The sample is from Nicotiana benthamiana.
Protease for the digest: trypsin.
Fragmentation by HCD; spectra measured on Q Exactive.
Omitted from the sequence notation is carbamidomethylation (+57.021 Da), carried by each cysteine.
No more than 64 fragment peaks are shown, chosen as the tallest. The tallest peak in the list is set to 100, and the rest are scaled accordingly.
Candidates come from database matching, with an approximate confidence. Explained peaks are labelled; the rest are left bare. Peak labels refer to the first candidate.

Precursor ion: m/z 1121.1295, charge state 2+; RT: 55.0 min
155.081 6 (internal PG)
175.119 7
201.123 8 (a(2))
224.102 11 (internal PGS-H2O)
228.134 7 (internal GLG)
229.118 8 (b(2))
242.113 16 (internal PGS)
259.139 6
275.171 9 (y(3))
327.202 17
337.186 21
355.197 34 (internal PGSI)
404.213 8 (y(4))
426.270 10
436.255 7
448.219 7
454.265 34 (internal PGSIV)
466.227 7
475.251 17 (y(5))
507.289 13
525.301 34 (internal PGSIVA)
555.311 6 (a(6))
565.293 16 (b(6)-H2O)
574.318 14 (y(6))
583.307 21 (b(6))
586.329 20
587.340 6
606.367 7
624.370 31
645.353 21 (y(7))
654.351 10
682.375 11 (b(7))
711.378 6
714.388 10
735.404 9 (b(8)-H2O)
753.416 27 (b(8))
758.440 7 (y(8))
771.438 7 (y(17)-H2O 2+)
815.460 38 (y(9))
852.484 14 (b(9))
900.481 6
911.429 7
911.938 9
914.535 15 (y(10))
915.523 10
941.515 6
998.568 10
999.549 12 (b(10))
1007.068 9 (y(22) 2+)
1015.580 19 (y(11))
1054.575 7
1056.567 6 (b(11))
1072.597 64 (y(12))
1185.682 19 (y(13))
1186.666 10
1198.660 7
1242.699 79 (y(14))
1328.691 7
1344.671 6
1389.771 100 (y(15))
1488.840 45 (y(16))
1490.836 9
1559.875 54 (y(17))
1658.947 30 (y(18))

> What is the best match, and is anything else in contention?
VEPGSIVAVFGLGTVGLAVAEGAK
Match confidence: 99%
Runners-up: -

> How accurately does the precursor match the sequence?
Compared with the calculated m/z (1121.1281), the error amounts to +1.3 ppm.

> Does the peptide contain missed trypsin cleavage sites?
Missed cleavages: none.